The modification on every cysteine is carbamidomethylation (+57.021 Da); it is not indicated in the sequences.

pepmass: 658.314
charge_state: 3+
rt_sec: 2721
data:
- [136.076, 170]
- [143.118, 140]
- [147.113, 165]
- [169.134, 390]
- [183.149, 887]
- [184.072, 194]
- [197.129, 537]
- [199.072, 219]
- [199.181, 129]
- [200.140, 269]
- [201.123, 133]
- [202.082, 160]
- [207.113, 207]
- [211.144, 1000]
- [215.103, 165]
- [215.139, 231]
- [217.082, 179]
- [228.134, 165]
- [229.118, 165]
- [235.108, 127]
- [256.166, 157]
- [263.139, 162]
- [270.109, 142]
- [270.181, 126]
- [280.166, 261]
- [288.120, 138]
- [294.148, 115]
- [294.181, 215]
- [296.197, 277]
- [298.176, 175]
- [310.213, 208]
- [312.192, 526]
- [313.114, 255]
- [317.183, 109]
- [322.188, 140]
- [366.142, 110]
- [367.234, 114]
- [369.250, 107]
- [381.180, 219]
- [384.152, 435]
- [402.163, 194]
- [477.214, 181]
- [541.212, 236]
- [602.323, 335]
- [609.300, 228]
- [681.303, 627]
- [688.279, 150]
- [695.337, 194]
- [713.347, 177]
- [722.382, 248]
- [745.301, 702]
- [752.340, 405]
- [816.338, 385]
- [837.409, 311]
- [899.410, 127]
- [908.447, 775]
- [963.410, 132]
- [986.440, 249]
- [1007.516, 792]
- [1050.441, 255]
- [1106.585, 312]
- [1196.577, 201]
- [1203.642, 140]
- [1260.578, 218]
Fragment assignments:
147.113: y1
184.072: b3-H2O
202.082: b3
270.109: internal-SEA-H2O
280.166: internal-PLS-H2O
288.120: internal-SEA
294.148: y2
294.181: internal-PIT-H2O
298.176: internal-PLS
312.192: internal-PIT
313.114: b4-H2O
317.183: y3-CH4SO
381.180: y3
384.152: b5-H2O
402.163: b5
477.214: y4-CH4SO
541.212: y4
681.303: y6-CH4SO
688.279: y5
695.337: b8-H2O
713.347: b8
745.301: y6
752.340: y7-CH4SO
816.338: y7
899.410: y8-CH4SO
963.410: y8
986.440: y9-CH4SO
1050.441: y9
1196.577: y11-CH4SO
1260.578: y11
Best match: GGSEAPITPLSFAGFCSM(ox)K
Assignment confidence: almost certain, 99%
Molecular formula: C86H133N21O28S2 | Calculated monoisotopic mass: 1971.9070 Da | Explained intensity: 44% | Protein's organism: Acetivibrio thermocellus | Observed mass: 1971.920 Da

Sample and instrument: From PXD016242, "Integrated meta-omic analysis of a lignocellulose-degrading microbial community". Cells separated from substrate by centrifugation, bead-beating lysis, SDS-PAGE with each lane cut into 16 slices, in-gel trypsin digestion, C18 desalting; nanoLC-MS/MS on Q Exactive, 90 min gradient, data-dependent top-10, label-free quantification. Digestion of the proteins employed trypsin. Recorded with HCD fragmentation (instrument: Q Exactive).